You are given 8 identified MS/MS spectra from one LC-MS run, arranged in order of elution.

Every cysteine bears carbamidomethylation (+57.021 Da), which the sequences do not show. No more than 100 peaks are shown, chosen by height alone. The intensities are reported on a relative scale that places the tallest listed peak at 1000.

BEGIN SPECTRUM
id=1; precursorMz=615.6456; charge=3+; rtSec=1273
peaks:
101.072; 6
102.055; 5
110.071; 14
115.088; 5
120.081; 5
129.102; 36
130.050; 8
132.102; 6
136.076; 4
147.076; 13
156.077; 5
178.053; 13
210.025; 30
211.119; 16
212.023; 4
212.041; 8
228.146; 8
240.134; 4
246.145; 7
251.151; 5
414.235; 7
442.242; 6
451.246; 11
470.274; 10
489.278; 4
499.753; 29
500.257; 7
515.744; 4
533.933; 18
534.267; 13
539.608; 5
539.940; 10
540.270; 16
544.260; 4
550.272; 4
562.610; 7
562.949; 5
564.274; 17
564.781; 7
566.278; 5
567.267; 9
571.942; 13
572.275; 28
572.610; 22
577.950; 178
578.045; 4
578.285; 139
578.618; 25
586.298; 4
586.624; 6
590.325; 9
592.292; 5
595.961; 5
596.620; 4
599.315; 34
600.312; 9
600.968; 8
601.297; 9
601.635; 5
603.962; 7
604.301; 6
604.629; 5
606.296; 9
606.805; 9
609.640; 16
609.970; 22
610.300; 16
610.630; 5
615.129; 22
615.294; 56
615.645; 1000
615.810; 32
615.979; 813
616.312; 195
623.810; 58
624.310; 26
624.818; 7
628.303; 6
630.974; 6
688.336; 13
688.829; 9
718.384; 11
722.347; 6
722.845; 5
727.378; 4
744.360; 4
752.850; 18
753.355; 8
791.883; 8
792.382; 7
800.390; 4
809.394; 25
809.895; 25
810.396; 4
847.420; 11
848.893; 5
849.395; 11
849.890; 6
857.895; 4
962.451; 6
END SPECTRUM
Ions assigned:
132.102	y1 +L
246.145	y2 +N
489.278	y4 +SR
590.325	y5 +T
718.384	y6 +Q
847.420	y7 +E
962.451	y8 +D
623.810	y10^2+ +QR
688.336	y11^2+ +E
752.850	y12^2+ +E
809.394	y13^2+ +L
228.146	b2 +AR
470.274	b4 +LE
599.315	b5 +E
727.378	b6 +Q
442.242	b7^2+ +R
499.753	b8^2+ +D
564.274	b9^2+ +E
628.303	b10^2+ +Q
722.347	b12^2+ +TS
800.390	b13^2+ +R
211.119	b2-NH3
791.883	b13-NH3^2+
848.893	b14-NH3^2+
609.640	precursor-H2O^3+
609.970	precursor-NH3^3+
615.645	precursor^3+
101.072	imm. Q
102.055	imm. E
500.257	b8^2+ 13C
564.781	b9^2+ 13C
610.300	precursor-NH3^3+ 13C
610.630	precursor-NH3^3+ 13C2
615.979	precursor^3+ 13C
616.312	precursor^3+ 13C2
624.310	y10^2+ 13C
722.845	b12^2+ 13C
753.355	y12^2+ 13C
792.382	b13-NH3^2+ 13C
809.895	y13^2+ 13C
810.396	y13^2+ 13C2
Call: ARLEEQRDEQTSRNL 99%
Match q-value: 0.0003
Organism: Homo sapiens

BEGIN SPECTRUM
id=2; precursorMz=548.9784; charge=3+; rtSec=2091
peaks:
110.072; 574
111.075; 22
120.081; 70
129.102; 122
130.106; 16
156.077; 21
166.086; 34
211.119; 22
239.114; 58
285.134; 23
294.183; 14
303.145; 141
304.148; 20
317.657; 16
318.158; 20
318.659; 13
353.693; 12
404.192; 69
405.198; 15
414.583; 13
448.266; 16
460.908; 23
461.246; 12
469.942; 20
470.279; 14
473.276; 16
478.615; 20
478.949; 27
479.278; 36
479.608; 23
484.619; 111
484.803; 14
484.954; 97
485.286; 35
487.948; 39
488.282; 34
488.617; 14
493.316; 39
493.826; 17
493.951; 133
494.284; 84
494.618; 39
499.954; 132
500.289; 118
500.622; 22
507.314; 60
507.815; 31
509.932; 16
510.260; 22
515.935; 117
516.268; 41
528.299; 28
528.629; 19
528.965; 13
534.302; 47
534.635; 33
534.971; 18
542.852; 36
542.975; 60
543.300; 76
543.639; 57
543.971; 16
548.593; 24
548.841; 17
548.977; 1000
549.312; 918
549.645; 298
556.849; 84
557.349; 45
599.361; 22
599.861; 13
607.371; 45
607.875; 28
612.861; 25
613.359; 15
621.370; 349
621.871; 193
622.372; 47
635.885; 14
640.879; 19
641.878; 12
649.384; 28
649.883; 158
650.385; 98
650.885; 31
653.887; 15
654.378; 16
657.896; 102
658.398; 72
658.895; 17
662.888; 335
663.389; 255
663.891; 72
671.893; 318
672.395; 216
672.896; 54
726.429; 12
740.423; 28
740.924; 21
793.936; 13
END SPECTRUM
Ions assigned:
166.086	y1 +F
303.145	y2 +H
404.192	y3 +T
507.314	b9^2+
556.849	b10^2+ +V
621.370	b11^2+ +E
671.893	b12^2+ +T
740.423	b13^2+ +H
285.134	y2-H2O
612.861	b11-NH3^2+
662.888	b12-H2O^2+
542.975	precursor-H2O^3+
543.300	precursor-NH3^3+
548.977	precursor^3+
211.119	internal-TH-CO
239.114	internal-TH
110.072	imm. H
120.081	imm. F
111.075	imm. H 13C
304.148	y2 13C
405.198	y3 13C
507.815	b9^2+ 13C
543.639	precursor-NH3^3+ 13C
543.971	precursor-NH3^3+ 13C2
549.312	precursor^3+ 13C
549.645	precursor^3+ 13C2
557.349	b10^2+ 13C
613.359	b11-NH3^2+ 13C
621.871	b11^2+ 13C
622.372	b11^2+ 13C2
663.389	b12-H2O^2+ 13C
663.891	b12-H2O^2+ 13C2
672.395	b12^2+ 13C
672.896	b12^2+ 13C2
740.924	b13^2+ 13C
Call: RTRVKTTGIVETHF 99%
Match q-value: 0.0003

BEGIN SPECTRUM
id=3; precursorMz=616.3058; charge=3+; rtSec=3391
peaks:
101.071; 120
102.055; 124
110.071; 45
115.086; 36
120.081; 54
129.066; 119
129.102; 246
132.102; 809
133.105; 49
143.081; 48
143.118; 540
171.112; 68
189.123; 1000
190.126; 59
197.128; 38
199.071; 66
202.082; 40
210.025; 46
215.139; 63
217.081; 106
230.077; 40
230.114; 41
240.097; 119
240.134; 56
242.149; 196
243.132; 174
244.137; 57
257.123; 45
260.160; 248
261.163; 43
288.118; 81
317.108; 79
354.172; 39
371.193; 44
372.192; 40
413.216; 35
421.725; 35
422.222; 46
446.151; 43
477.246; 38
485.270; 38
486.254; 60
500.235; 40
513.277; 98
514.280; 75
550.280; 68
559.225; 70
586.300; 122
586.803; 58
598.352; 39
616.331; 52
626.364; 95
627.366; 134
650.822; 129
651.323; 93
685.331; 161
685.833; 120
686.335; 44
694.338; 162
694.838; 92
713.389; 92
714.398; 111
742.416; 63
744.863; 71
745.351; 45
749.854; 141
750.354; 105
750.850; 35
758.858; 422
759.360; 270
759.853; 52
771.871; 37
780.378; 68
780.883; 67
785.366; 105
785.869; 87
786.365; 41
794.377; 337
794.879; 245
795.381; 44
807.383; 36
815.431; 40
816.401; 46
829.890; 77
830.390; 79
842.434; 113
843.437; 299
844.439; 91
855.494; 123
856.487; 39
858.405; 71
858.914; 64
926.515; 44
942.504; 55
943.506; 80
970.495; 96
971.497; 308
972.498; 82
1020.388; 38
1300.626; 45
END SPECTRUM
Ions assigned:
132.102	y1 +L
189.123	y2 +G
260.160	y3 +A
855.494	b8
586.300	b11^2+ +SND
1300.626	b12 +E
650.822	b12^2+
694.338	b13^2+ +S
758.858	b14^2+ +E
794.377	b15^2+ +A
829.890	b16^2+ +A
858.405	b17^2+ +G
171.112	y2-H2O
242.149	y3-H2O
240.134	b2-H2O
685.331	b13-H2O^2+
749.854	b14-H2O^2+
785.366	b15-H2O^2+
101.071	internal-AG-CO
115.086	internal-AA-CO
129.066	internal-AG
143.081	internal-AA
199.071	internal-ES-H2O
202.082	internal-SN
215.139	internal-EL-CO
217.081	internal-ES
230.077	internal-ND
243.132	internal-EL
288.118	internal-SEA
317.108	internal-SND
446.151	internal-SNDE
102.055	imm. E
133.105	y1 13C
190.126	y2 13C
244.137	internal-EL 13C
261.163	y3 13C
586.803	b11^2+ 13C
651.323	b12^2+ 13C
685.833	b13-H2O^2+ 13C
686.335	b13-H2O^2+ 13C2
694.838	b13^2+ 13C
750.354	b14-H2O^2+ 13C
750.850	b14-H2O^2+ 13C2
759.360	b14^2+ 13C
785.869	b15-H2O^2+ 13C
786.365	b15-H2O^2+ 13C2
794.879	b15^2+ 13C
795.381	b15^2+ 13C2
830.390	b16^2+ 13C
858.914	b17^2+ 13C
Call: KEGGKELLSNDESEAAGL 99%
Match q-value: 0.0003
Organism: Homo sapiens

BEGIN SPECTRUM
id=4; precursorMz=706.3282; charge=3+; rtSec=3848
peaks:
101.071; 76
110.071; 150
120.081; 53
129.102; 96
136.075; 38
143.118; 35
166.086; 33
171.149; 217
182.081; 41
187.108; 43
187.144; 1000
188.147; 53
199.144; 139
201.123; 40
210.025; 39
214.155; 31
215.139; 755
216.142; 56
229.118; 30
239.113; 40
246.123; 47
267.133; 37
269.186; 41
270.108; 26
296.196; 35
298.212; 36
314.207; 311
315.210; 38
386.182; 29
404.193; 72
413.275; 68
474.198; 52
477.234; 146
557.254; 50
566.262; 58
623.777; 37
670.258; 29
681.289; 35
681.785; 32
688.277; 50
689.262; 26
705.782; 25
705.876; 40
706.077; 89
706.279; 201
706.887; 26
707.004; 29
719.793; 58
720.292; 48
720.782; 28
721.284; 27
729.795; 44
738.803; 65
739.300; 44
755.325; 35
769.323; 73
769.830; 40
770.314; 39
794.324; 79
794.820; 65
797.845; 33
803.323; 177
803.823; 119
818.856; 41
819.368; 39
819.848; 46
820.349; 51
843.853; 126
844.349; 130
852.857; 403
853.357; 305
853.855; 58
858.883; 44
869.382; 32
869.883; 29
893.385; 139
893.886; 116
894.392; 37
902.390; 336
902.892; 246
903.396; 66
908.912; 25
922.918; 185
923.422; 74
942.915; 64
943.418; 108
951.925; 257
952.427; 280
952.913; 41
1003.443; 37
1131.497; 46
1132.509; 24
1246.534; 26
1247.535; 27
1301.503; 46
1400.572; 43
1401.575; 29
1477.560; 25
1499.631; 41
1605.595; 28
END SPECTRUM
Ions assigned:
166.086	y1 +F
267.133	y2 +T
404.193	y3 +H
566.262	y9^2+
1246.534	y10 +D
623.777	y10^2+
681.289	y11^2+ +D
738.803	y12^2+ +D
803.323	y13^2+ +E
852.857	y14^2+ +V
902.390	y15^2+ +V
951.925	y16^2+ +V
215.139	b2 +TL
314.207	b3 +V
413.275	b4 +V
386.182	y3-H2O
557.254	y9-H2O^2+
729.795	y12-H2O^2+
794.324	y13-H2O^2+
843.853	y14-H2O^2+
893.385	y15-H2O^2+
942.915	y16-H2O^2+
943.418	y16-NH3^2+
296.196	b3-H2O
187.144	a2
171.149	internal-VV-CO
199.144	internal-VV
201.123	internal-VE-CO
229.118	internal-VE
239.113	internal-HT
298.212	internal-VVV
101.071	imm. Q
110.071	imm. H
120.081	imm. F
188.147	a2 13C
216.142	b2 13C
315.210	b3 13C
681.785	y11^2+ 13C
739.300	y12^2+ 13C
794.820	y13-H2O^2+ 13C
803.823	y13^2+ 13C
844.349	y14-H2O^2+ 13C
853.357	y14^2+ 13C
853.855	y14^2+ 13C2
893.886	y15-H2O^2+ 13C
894.392	y15-H2O^2+ 13C2
902.892	y15^2+ 13C
903.396	y15^2+ 13C2
952.427	y16^2+ 13C
1247.535	y10 13C
Call: TLVVVEDDDQGREQEHTF 99%
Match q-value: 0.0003
Organism: Homo sapiens

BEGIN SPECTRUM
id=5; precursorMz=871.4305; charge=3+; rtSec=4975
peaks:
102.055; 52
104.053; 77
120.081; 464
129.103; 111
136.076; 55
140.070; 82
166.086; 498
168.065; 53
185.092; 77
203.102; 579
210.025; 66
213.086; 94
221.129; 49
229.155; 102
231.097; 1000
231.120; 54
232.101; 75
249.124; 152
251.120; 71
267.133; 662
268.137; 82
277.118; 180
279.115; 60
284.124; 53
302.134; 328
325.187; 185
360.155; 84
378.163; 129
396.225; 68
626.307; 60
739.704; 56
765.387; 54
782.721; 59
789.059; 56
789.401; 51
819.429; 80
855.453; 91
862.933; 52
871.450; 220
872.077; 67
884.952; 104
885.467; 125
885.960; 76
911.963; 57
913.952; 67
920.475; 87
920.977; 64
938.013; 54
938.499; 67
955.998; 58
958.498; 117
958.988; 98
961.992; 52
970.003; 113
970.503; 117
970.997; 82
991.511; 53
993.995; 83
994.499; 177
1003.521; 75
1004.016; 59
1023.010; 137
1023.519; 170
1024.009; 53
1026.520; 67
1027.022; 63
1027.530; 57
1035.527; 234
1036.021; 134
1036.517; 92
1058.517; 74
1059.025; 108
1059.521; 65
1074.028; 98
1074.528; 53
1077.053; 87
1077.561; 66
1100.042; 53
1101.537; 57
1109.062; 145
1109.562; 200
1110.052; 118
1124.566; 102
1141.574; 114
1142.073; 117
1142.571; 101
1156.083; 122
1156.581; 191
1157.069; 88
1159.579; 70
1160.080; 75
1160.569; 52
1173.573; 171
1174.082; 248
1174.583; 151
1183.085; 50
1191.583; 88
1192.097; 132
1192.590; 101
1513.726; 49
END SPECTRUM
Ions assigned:
166.086	y1 +F
267.133	y2 +T
993.995	y16^2+
1156.083	y19^2+ +PLN
1191.583	y20^2+ +A
231.097	b2 +TE
302.134	b3 +A
626.307	b6 +PLN
970.003	b17^2+
1035.527	b18^2+ +M
1109.062	b19^2+ +F
1173.573	b20^2+ +E
249.124	y2-H2O
378.163	y3-H2O
961.992	y16-CH4SO^2+
1183.085	y20-NH3^2+
213.086	b2-H2O
284.124	b3-H2O
1026.520	b18-H2O^2+
1100.042	b19-H2O^2+
203.102	a2
251.120	internal-MF-CO
277.118	internal-FE
279.115	internal-MF
325.187	internal-PLN
396.225	internal-APLN
102.055	imm. E
104.053	imm. M
120.081	imm. F
232.101	b2 13C
268.137	y2 13C
970.503	b17^2+ 13C
970.997	b17^2+ 13C2
994.499	y16^2+ 13C
1027.022	b18-H2O^2+ 13C
1027.530	b18-H2O^2+ 13C2
1036.021	b18^2+ 13C
1036.517	b18^2+ 13C2
1109.562	b19^2+ 13C
1156.581	y19^2+ 13C
1174.082	b20^2+ 13C
1174.583	b20^2+ 13C2
Call: TEAPLNPKANREKM[Oxidation]TQIMFETF 85%; or TEAPLNPKANREKMTQIM[Oxidation]FETF 5%
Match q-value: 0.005

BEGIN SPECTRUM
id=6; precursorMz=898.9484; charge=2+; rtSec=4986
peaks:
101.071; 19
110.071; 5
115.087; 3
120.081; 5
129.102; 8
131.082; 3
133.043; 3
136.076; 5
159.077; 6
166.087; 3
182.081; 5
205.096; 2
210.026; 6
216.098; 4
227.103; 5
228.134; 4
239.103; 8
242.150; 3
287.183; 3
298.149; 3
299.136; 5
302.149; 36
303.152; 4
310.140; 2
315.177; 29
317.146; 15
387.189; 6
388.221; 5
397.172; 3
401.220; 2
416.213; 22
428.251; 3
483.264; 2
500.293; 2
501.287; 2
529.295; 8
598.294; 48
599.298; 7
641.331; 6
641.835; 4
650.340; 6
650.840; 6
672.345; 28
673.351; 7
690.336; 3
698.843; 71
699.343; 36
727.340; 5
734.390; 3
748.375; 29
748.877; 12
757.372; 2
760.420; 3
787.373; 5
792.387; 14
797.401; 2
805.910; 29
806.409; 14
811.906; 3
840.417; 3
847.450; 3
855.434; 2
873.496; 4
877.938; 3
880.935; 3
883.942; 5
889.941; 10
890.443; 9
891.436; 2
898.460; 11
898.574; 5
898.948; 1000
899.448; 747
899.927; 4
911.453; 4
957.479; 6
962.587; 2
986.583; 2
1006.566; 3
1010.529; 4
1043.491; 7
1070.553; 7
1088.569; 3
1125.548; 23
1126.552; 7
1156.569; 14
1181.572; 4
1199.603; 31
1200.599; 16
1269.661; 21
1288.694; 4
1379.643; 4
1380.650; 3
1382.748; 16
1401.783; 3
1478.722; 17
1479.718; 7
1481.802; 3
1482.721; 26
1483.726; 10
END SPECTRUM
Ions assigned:
205.096	y1 +W
302.149	y2 +P
401.220	y3 +V
672.345	y5 +RD
787.373	y6 +D
957.479	y8 +AV
1070.553	y9 +I
1199.603	y10 +E
1482.721	y13 +PAD
855.434	y15^2+ +AR
159.077	b2 +SA
315.177	b3 +R
483.264	b5 +PA
598.294	b6 +D
727.340	b7 +E
840.417	b8 +I
911.453	b9 +A
1010.529	b10 +V
1125.548	b11 +D
641.331	b12^2+ +R
698.843	b13^2+ +D
748.375	b14^2+ +V
298.149	b3-NH3
1379.643	b13-NH3
690.336	b13-NH3^2+
1478.722	b14-NH3
131.082	a2
287.183	a3
699.343	a7
889.941	precursor-H2O^2+
898.948	precursor^2+
303.152	y2 13C
599.298	b6 13C
641.835	b12^2+ 13C
673.351	y5 13C
748.877	b14^2+ 13C
890.443	precursor-H2O^2+ 13C
899.448	precursor^2+ 13C
1126.552	b11 13C
1200.599	y10 13C
1380.650	b13-NH3 13C
1479.718	b14-NH3 13C
1483.726	y13 13C
Call: SARPADEIAVDRDVPW 99%
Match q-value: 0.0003
Organism: Homo sapiens

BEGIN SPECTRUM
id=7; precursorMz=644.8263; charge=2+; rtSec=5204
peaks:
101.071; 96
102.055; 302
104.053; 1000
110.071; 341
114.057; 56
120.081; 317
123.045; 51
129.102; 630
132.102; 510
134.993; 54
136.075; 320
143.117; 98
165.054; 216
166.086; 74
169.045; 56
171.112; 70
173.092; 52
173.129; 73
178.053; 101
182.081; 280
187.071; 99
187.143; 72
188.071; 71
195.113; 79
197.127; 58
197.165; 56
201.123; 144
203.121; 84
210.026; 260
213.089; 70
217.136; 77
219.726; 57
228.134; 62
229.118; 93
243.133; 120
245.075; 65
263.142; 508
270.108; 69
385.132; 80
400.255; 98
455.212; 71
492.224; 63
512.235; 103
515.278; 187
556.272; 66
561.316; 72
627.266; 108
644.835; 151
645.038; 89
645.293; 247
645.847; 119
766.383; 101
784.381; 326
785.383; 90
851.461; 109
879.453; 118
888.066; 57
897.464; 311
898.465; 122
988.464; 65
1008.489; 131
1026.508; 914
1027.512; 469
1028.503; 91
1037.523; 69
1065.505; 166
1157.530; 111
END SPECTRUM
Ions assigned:
132.102	y1 +L
263.142	y2 +M
988.464	y9
400.255	b4
515.278	b5 +D
784.381	b8 +GPD
897.464	b9 +L
1026.508	b10 +E
879.453	b9-H2O
1008.489	b10-H2O
143.117	internal-AV-CO
171.112	internal-AV
173.092	internal-TA
201.123	internal-DL-CO
213.089	internal-PD
229.118	internal-DL
243.133	internal-LE
270.108	internal-DGP
385.132	internal-DGPD
455.212	internal-PDLE
102.055	imm. E
104.053	imm. M
785.383	b8 13C
898.465	b9 13C
1027.512	b10 13C
Call: KTAVDGPDLEML 99%
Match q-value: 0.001
Organism: Homo sapiens

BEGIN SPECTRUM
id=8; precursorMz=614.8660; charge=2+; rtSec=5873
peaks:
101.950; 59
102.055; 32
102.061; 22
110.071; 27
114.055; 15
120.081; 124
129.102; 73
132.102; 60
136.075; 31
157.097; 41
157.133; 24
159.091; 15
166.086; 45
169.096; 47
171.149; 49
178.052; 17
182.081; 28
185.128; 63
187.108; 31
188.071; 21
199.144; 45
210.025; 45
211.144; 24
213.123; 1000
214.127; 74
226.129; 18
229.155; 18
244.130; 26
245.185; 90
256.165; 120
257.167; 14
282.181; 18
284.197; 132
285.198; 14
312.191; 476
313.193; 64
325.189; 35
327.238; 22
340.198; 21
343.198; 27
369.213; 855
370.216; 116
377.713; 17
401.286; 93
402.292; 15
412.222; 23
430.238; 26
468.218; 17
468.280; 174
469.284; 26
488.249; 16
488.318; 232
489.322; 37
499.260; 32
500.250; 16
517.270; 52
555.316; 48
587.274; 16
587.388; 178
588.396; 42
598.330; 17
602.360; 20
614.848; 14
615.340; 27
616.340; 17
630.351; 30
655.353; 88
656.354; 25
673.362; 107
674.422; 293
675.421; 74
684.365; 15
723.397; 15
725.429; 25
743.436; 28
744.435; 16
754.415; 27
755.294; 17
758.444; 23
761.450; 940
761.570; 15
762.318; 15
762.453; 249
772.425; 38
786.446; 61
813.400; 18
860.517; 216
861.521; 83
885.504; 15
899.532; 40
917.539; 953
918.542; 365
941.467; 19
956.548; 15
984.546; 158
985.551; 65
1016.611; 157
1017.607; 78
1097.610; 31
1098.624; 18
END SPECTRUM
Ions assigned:
132.102	y1 +L
245.185	y2 +L
401.286	y3 +R
488.318	y4 +S
587.388	y5 +V
674.422	y6 +S
761.450	y7 +S
860.517	y8 +V
917.539	y9 +G
1016.611	y10 +V
114.055	b1 +[Acetyl]-A
213.123	b2 +V
312.191	b3 +V
369.213	b4 +G
468.280	b5 +V
555.316	b6 +S
984.546	b10
743.436	y7-H2O
899.532	y9-H2O
723.397	b8-H2O
185.128	a2
284.197	a3
956.548	a10
129.102	internal-VG-CO
157.097	internal-VG
169.096	internal-VS-H2O
171.149	internal-VV-CO
187.108	internal-VS
199.144	internal-VV
244.130	internal-GVS
256.165	internal-VVG
343.198	internal-VGVS
430.238	internal-SVSR
214.127	b2 13C
257.167	internal-VVG 13C
285.198	a3 13C
313.193	b3 13C
370.216	b4 13C
402.292	y3 13C
469.284	b5 13C
489.322	y4 13C
588.396	y5 13C
675.421	y6 13C
744.435	y7-H2O 13C
762.453	y7 13C
861.521	y8 13C
918.542	y9 13C
985.551	b10 13C
1017.607	y10 13C
Call: [Acetyl]-AVVGVSSVSRLL 99%
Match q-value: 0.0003
Organism: Homo sapiens

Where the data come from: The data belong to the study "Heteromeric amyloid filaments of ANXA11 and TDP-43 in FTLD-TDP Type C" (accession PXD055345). Origin (species): Homo sapiens. Sample details: material: prefrontal cortex, sarkosyl-insoluble filament extract; clinical group: FTLD-TDP type C; extract: sarkosyl-insoluble, chymotrypsin digest; fraction: 1. Proteolytic enzyme: chymotrypsin. MS instrument: Q Exactive Plus | fragmentation: HCD.